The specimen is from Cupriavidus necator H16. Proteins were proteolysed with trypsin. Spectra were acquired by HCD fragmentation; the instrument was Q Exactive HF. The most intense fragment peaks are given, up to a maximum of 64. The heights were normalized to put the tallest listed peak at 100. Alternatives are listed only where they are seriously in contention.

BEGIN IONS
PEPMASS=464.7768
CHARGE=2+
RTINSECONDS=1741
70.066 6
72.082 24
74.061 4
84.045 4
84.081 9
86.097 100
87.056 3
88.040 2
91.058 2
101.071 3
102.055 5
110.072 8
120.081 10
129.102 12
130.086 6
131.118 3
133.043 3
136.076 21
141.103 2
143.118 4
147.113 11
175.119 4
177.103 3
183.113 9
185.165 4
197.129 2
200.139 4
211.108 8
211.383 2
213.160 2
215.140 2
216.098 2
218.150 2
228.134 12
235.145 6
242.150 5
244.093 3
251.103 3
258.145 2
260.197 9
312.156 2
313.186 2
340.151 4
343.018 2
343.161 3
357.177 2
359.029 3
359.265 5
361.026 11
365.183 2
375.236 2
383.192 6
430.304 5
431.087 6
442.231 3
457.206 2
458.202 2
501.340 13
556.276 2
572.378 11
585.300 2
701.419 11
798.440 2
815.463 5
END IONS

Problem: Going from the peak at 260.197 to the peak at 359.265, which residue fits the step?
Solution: For a gap of 99.068, the match is valine (V), with residue mass 99.068.

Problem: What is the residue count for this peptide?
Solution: Number of residues: 9.

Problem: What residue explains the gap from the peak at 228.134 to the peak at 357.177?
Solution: That is a gap of 129.043, so it matches glutamate (E) (residue mass 129.043).

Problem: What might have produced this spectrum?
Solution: LNEAAAVLK 99%

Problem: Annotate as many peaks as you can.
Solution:
72.082	imm(V)
84.045	imm(E-H2O)
84.081	imm(K-NH3)
86.097	imm(L/I)
87.056	imm(N)
102.055	imm(E)
129.102	y1-H2O
130.086	y1-NH3
147.113	y1
185.165	internal VL-CO
200.139	a2
211.108	b2-NH3
213.160	internal VL
216.098	internal NE-CO
228.134	b2
242.150	internal AAV
244.093	internal NE
260.197	y2
313.186	internal AAAV
340.151	b3-NH3
343.161	internal EAAA
357.177	b3
359.265	y3
430.304	y4
501.340	y5
572.378	y6
701.419	y7
798.440	y8-NH3
815.463	y8

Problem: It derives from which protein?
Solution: Alanine--tRNA ligase (alaS, Q0K823), residues 713 to 721.

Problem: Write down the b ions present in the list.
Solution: b2 and b3.

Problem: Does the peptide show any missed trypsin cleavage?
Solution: None.